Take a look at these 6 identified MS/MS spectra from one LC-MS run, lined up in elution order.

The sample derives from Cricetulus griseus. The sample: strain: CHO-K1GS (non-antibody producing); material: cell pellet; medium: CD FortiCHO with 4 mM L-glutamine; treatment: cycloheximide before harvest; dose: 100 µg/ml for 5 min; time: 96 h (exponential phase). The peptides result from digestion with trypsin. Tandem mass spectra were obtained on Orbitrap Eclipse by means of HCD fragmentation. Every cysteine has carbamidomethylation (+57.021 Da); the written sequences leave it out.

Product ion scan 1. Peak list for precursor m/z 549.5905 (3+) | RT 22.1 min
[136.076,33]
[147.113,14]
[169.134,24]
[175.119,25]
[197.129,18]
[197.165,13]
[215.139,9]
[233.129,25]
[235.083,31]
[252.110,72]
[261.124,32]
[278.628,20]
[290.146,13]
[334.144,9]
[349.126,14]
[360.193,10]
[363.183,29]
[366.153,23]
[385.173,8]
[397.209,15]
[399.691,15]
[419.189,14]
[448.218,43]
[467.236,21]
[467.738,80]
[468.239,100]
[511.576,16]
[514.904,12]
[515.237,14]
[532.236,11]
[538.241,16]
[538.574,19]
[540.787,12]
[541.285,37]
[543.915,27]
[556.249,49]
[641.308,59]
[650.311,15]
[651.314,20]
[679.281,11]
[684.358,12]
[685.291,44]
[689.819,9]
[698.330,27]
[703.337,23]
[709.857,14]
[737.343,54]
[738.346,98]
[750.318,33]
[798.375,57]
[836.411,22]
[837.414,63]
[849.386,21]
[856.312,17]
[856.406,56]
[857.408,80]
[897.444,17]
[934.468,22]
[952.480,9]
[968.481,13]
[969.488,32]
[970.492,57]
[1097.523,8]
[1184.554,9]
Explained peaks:
175.119 → y1 +R
290.146 → y2 +D
419.189 → y3 +E
556.249 → y4 +H
278.628 → y4(2+)
685.291 → y5 +E
798.375 → y6 +L
399.691 → y6(2+)
897.444 → y7 +V
968.481 → y8 +A
1097.523 → y9 +E
1184.554 → y10 +S
641.308 → y11(2+) +P
698.330 → y12(2+) +N
511.576 → y13(3+) +H
252.110 → b2 +NH
366.153 → b3 +N
679.281 → b6 +PSE
750.318 → b7 +A
849.386 → b8 +V
538.241 → y4-H2O
334.144 → y5-H2O(2+)
689.819 → y12-NH3(2+)
235.083 → b2-NH3
349.126 → b3-NH3
543.915 → prec-NH3(3+)
385.173 → int PSEA
Candidate peptides:
#1 NHNPSEAVLEHEDR, confident
Apparently also in the isolation window: YPVSSSEATR/2 at m/z 548.77, with b2 261.124, b3 360.193, y6 650.311, y7 737.343, y8 836.411

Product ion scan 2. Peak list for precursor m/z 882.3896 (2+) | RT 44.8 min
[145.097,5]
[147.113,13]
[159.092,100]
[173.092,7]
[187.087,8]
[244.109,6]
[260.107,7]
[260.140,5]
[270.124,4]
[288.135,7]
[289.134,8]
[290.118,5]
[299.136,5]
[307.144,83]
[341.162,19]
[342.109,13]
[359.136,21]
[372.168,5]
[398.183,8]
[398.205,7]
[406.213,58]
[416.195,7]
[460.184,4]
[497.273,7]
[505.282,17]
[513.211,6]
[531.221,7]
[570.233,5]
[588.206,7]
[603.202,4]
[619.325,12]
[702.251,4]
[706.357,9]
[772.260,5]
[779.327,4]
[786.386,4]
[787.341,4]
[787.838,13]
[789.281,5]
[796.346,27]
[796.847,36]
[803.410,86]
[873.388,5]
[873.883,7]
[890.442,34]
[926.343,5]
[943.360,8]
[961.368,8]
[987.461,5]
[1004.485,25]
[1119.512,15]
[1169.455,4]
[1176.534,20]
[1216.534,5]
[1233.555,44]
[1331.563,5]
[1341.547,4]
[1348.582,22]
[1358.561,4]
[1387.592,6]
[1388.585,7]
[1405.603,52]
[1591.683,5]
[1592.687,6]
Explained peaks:
147.113 → y1 +K
307.144 → y2 +C
406.213 → y3 +V
505.282 → y4 +V
619.325 → y5 +N
706.357 → y6 +S
803.410 → y7 +P
890.442 → y8 +S
1004.485 → y9 +N
1119.512 → y10 +D
1176.534 → y11 +G
1233.555 → y12 +G
1348.582 → y13 +D
1405.603 → y14 +G
1591.683 → y15 +W
796.346 → y15(2+)
173.092 → b2 +AT
416.195 → b4 +WG
531.221 → b5 +D
961.368 → b10
1358.561 → b14
289.134 → y2-H2O
290.118 → y2-NH3
786.386 → y7-NH3
987.461 → y9-NH3
1216.534 → y12-NH3
1331.563 → y13-NH3
1387.592 → y14-H2O
1388.585 → y14-NH3
787.341 → y15-H2O(2+)
787.838 → y15-NH3(2+)
341.162 → b3-H2O
398.183 → b4-H2O
513.211 → b5-H2O
570.233 → b6-H2O
943.360 → b10-H2O
1341.547 → b14-NH3
145.097 → a2
873.388 → prec-H2O(2+)
873.883 → prec-NH3(2+)
244.109 → int WG
260.107 → int VC
260.140 → int TW-CO
270.124 → int TW-H2O
288.135 → int TW
299.136 → int NSP
359.136 → int WGD
398.205 → int PSNV
460.184 → int TWGD
497.273 → int PSNVV
159.092 → immonium W
796.847 → y15(2+)+i
1592.687 → y15+i
Candidate peptides:
#1 ATWGDGGDNSPSNVVCK, confident

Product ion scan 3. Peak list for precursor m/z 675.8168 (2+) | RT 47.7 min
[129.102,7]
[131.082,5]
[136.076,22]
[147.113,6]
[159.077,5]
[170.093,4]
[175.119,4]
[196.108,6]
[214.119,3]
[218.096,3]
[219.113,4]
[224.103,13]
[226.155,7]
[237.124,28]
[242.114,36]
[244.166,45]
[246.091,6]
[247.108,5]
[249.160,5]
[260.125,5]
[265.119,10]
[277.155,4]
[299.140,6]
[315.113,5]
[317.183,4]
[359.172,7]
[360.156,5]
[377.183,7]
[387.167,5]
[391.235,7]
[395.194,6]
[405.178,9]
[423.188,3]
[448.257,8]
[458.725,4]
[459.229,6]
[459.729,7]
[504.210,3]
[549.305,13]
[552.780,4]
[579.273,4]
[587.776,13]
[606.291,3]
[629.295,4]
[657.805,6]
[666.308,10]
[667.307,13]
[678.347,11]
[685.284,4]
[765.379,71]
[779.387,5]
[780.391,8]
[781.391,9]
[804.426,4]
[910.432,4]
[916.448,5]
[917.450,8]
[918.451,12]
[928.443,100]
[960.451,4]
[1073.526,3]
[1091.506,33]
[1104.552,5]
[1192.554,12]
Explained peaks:
147.113 → y1 +K
244.166 → y2 +P
391.235 → y3 +F
448.257 → y4 +G
549.305 → y5 +T
678.347 → y6 +E
765.379 → y7 +S
928.443 → y8 +Y
1091.506 → y9 +Y
1192.554 → y10 +T
159.077 → b2 +GT
260.125 → b3 +T
423.188 → b4 +Y
129.102 → y1-H2O
226.155 → y2-H2O
910.432 → y8-H2O
587.776 → y10-H2O(2+)
242.114 → b3-H2O
405.178 → b4-H2O
131.082 → a2
395.194 → a4
667.307 → prec-NH3(2+)
237.124 → int TY-CO
247.108 → int TY-H2O
265.119 → int TY
136.076 → immonium Y
Candidate peptides:
#1 GTTYYSETGFPK, confident
Apparently also in the isolation window: NMSVHLSPCFR/2 at m/z 674.32, with y1 175.119, b2 246.091, y4 579.273, y5 666.308, y6 779.387, y7 916.448

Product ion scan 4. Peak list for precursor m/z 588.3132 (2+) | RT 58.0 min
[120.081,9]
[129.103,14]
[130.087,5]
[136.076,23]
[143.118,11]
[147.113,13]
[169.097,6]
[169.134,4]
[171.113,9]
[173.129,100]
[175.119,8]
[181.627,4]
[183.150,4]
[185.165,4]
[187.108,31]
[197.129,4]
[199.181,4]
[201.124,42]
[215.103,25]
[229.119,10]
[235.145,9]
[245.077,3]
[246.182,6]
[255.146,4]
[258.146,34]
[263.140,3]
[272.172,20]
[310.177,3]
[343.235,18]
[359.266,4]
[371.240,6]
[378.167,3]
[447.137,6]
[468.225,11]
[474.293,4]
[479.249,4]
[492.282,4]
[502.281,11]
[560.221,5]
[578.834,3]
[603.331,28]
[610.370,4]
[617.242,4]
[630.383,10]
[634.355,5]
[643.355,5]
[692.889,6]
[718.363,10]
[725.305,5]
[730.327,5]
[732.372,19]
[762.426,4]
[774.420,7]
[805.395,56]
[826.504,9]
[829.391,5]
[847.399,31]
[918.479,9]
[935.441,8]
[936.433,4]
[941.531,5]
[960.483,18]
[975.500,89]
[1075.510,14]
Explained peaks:
147.113 → y1 +K
246.182 → y2 +V
359.266 → y3 +I
474.293 → y4 +D
603.331 → y5 +E
718.363 → y6 +D
805.395 → y7 +S
918.479 → y8 +L
975.500 → y9 +G
201.124 → b2 +SL
258.146 → b3 +G
129.103 → y1-H2O
130.087 → y1-NH3
479.249 → y9-H2O(2+)
173.129 → a2
143.118 → int LG-CO
171.113 → int LG
229.119 → int DI
245.077 → int DE
447.137 → int SDED
Candidate peptides:
#1 SLGLSDEDIVK, confident
Apparently also in the isolation window: VDLDETMVPR/2 at m/z 587.79, with y1 175.119, b2 215.103, y2 272.172, y3 371.240, y4 502.281, y6 732.372, y7 847.399, y8 960.483, y9 1075.510

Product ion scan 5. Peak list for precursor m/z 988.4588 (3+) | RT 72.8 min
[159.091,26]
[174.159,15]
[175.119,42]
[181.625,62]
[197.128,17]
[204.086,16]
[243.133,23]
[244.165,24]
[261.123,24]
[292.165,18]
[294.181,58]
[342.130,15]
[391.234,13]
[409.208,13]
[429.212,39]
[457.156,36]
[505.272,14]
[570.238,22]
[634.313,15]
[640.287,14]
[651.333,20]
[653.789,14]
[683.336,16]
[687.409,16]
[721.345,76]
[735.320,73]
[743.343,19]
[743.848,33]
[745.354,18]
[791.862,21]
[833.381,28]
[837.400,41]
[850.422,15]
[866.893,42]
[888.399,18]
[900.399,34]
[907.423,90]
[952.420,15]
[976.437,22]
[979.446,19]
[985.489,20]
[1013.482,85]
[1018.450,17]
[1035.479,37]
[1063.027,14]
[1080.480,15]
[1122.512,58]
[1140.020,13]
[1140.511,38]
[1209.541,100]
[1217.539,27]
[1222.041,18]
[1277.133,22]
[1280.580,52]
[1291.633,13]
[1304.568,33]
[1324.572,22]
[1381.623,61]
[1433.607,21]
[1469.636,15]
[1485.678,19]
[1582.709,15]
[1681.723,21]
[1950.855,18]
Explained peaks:
175.119 → y1 +R
505.272 → y5
634.313 → y6 +E
721.345 → y7 +S
907.423 → y8 +W
1035.479 → y9 +Q
1122.512 → y10 +S
1209.541 → y11 +S
1280.580 → y12 +A
1381.623 → y13 +T
1950.855 → y18
261.123 → b2 +YP
900.399 → b9
1013.482 → b10 +I
1469.636 → b14
735.320 → b14(2+)
1582.709 → b15 +I
791.862 → b15(2+)
1018.450 → y9-NH3
833.381 → b16-H2O(2+)
985.489 → a10
342.130 → int PDE
457.156 → int PDED
570.238 → int PDEDI
159.091 → immonium W
Candidate peptides:
#1 YPLGMSGGHIPDEDITASSQWSESTAAR, confident

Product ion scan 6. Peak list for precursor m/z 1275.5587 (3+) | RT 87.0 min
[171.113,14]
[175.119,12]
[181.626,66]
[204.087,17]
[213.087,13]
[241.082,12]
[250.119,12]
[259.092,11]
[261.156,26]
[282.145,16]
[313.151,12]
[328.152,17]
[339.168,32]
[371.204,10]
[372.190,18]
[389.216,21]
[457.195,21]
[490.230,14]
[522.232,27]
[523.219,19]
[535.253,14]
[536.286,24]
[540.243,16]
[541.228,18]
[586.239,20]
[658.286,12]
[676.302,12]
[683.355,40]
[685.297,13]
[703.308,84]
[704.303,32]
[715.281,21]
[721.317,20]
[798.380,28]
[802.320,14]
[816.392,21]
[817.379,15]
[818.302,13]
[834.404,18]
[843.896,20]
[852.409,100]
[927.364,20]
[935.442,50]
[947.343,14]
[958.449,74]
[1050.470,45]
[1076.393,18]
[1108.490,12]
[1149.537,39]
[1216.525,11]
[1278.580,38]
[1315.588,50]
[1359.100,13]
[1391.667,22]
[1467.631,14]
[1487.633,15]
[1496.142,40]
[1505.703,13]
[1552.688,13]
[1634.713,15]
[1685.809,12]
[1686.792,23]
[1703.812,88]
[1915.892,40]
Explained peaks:
261.156 → y2 +NK
389.216 → y3 +Q
536.286 → y4 +F
683.355 → y5 +F
798.380 → y6 +D
935.442 → y7 +H
1050.470 → y8 +D
1149.537 → y9 +V
1278.580 → y10 +E
1391.667 → y11 +L
1505.703 → y12 +N
1703.812 → y14 +PT
852.409 → y14(2+)
1915.892 → y16 +PD
958.449 → y16(2+)
1216.525 → y20(2+)
1315.588 → y22(2+) +PT
1359.100 → y23(2+) +S
1467.631 → y25(2+) +GC
1496.142 → y26(2+) +G
1552.688 → y27(2+) +L
721.317 → b7
834.404 → b8 +L
371.204 → y3-H2O
372.190 → y3-NH3
1685.809 → y14-H2O
1686.792 → y14-NH3
843.896 → y14-NH3(2+)
1487.633 → y26-NH3(2+)
282.145 → b3-H2O
339.168 → b4-H2O
540.243 → b6-H2O
541.228 → b6-NH3
703.308 → b7-H2O
816.392 → b8-H2O
817.379 → b8-NH3
171.113 → int GL
213.087 → int PD
241.082 → int EE-H2O
259.092 → int EE
313.151 → int PTN
328.152 → int PTE
457.195 → int PTEE
586.239 → int PTEEE
715.281 → int PTEEEE
Candidate peptides:
#1 EGLGSNYLGGCSPTEEEEPDPTNLEVDHDFFQNK, confident